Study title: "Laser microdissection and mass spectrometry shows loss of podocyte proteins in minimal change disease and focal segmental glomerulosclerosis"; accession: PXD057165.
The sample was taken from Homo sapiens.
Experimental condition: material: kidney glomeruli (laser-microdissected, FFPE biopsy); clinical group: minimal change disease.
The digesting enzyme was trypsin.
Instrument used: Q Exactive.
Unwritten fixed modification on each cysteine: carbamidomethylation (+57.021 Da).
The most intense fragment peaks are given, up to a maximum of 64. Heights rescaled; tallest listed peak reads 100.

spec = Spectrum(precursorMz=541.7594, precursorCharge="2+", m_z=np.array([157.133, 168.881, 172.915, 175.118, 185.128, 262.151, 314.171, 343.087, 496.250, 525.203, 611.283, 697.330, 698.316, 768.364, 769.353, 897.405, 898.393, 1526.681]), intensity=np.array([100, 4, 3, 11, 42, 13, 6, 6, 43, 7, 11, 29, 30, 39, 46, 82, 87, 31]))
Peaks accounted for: 175.118 = y1; 262.151 = y2; 496.250 = y4; 611.283 = y5; 698.316 = y6; 769.353 = y7; 898.393 = y8; 185.128 = b2; 314.171 = b3; 157.133 = a2
Match: AIEASN(deam)AYSR (99%)
Chemical formula: C45H71N13O18
Calculated monoisotopic mass: 1081.5040 Da
Mass error: +0.2 ppm
Explained intensity: 66%
Protein: Laminin subunit alpha-5 (LAMA5, O15230)
Protein positions: 2518-2527
Taxon: Homo sapiens
Measured neutral mass: 1081.504 Da
Residues the ladder does not order: A1-I2, A7-Y8